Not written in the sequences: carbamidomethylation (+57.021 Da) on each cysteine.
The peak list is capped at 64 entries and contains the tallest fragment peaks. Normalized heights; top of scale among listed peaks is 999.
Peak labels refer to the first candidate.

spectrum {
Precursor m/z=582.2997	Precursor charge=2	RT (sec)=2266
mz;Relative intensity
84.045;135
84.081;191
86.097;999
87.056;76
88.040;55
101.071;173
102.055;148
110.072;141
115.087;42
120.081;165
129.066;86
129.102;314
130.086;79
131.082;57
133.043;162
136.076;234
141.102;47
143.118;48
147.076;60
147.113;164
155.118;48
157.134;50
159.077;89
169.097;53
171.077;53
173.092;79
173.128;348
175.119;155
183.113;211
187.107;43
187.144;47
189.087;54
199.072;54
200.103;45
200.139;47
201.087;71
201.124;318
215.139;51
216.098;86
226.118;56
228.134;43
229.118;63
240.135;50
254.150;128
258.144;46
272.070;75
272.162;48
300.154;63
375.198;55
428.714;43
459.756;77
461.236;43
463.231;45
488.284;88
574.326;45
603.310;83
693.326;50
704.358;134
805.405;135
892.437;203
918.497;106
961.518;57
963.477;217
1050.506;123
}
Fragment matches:
- 84.045: immonium E-H2O
- 86.097: immonium L/I
- 88.040: immonium D
- 102.055: immonium E
- 131.082: internal SA-CO
- 159.077: internal SA
- 171.077: internal ST-H2O
- 173.092: internal AE-CO
- 173.128: a2
- 175.119: y1
- 183.113: b2-H2O
- 189.087: internal ST
- 201.087: internal AE
- 201.124: b2
- 229.118: internal DL
- 254.150: b3-H2O
- 272.162: b3
- 300.154: internal DLA
- 375.198: y3
- 488.284: y4
- 603.310: y5
- 704.358: y6
- 805.405: y7
- 892.437: y8
- 963.477: y9
- 1050.506: y10
What it could be:
* LSASTTDLAER | 99%
Modifications: none
Formula: C47H82N14O20
Calculated mass: 1162.5830 Da
Share of listed intensity explained: 56%
Cleavages seen: 9 of 10
Source protein: Ankyrin repeat protein 1 (GL50803_009722, A8B5L7)
Observed mass: 1162.585 Da

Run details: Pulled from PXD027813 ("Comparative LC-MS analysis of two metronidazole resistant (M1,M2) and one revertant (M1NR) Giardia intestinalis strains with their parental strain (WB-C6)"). The sample was taken from Giardia lamblia ATCC 50803. Proteomic comparison of two UV-mutagenesis-derived, in vitro selected metronidazole-resistant Giardia intestinalis lines (M1, M2) and a spontaneous sensitive revertant (M1NR) with their parental line WB-C6, to find changes underlying metronidazole resistance. Four replicates per line were grown without metronidazole; M1 was also grown with 20 µM metronidazole. The sample: material: trophozoite cells; medium: TYI-S-33; strain: WB-C6; genotype: parental, metronidazole sensitive. Protein cleavage by trypsin. Fragmentation by HCD; spectra measured on Q Exactive Plus.